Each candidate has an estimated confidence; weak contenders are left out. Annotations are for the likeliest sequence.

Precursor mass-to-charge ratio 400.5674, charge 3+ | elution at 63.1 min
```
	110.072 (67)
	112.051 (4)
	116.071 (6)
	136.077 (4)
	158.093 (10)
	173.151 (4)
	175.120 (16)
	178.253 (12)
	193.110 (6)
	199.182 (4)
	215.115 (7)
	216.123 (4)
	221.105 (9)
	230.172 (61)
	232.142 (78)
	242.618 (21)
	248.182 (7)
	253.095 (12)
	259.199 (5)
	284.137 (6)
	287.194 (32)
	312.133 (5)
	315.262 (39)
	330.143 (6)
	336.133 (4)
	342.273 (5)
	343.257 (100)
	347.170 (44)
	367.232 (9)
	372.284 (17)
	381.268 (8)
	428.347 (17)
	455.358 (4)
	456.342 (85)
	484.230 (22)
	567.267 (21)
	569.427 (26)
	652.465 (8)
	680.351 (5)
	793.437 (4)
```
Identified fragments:
* 175.120 = y1
* 232.142 = y2
* 347.170 = y3
* 484.230 = y4
* 242.618 = y4^2+
* 343.257 = b1
* 456.342 = b2
* 569.427 = b3
* 158.093 = y1-NH3
* 215.115 = y2-NH3
* 330.143 = y3-NH3
* 567.267 = y5-CH4SO
* 680.351 = y6-CH4SO
* 793.437 = y7-CH4SO
* 652.465 = b4-CH4SO
* 315.262 = a1
* 428.347 = a2
* 253.095 = internal HD
* 110.072 = Imm-H
* 230.172 = whole tag
Putative peptide: (tmt)-IILM(ox)HDGR
Match confidence: 0.99
Mods: a TMT 6/10/11-plex tag on the N-terminus and oxidation on M4 | Theoretical neutral mass: 1198.6695 Da | Backbone bonds with an ion: 7 of 7 | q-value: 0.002 | From protein: ABC transporter related (Dhaf_0504, B8FU22) | Protein's organism: Desulfitobacterium hafniense | Precursor neutral mass: 1198.680 Da

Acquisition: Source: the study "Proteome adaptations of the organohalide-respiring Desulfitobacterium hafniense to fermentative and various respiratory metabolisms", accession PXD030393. Source species: Desulfitobacterium hafniense DCB-2. Sample conditions: strain: DCB-2; material: cells; extract: OFF-Gel peptide fraction; fraction: 09. Protease for the digest: trypsin. MS/MS on Orbitrap Fusion Lumos, fragmentation by HCD.